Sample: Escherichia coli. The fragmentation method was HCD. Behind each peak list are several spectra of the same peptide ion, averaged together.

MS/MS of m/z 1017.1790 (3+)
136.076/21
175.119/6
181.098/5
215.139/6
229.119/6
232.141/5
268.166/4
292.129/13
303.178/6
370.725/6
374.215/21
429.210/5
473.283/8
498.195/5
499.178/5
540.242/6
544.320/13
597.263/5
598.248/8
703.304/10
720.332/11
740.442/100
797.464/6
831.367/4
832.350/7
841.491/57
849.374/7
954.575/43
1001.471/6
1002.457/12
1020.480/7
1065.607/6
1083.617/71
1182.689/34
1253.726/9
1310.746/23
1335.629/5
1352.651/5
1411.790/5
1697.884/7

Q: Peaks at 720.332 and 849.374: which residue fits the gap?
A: Gap of 129.042 observed, consistent with residue mass 129.043 for glutamate (E).

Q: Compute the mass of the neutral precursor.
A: By the relation M = (m/z − 1.00728) × 3, M is 3048.515 Da.

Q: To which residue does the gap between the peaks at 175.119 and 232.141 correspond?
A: Gap 57.022: glycine (G), residue mass 57.021.

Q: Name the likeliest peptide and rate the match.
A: YQNTNVEGIYAVGDNTGAVELTPVAVAAGR
How sure: 0.99

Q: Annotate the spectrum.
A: y8 (740.442), y11 (1083.617), y9 (841.491), y10 (954.575), y12 (1182.689), y14 (1310.746), y4 (374.215), immonium Y (136.076), b2 (292.129), y6 (544.320), b9-NH3 (1002.457), b6 (720.332), b6-NH3 (703.304), y13 (1253.726), y5 (473.283), b7-NH3 (832.350), y18 (1697.884), b7 (849.374), y8^2+ (370.725), y3 (303.178), b9-H2O (1001.471), int(VE) (229.119), int(LT) (215.139), y11-H2O (1065.607), y1 (175.119), y2 (232.141), b12 (1352.651), int(NTNV) (429.210), y15 (1411.790), b12-NH3 (1335.629), int(PVA) (268.166), b7-H2O (831.367)

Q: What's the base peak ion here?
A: Ion y8 is the peak at m/z 740.442: the last 8 residues (PVAVAAGR), charge 1+.

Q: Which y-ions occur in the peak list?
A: y1, y2, y3, y4, y5, y6, y8, y9, y10, y11, y12, y13, y14, y15 and y18.

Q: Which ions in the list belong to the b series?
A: b2, b6, b7 and b12.

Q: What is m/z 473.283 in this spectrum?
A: m/z 473.283 is y5: the last 5 residues (VAAGR), charge 1+.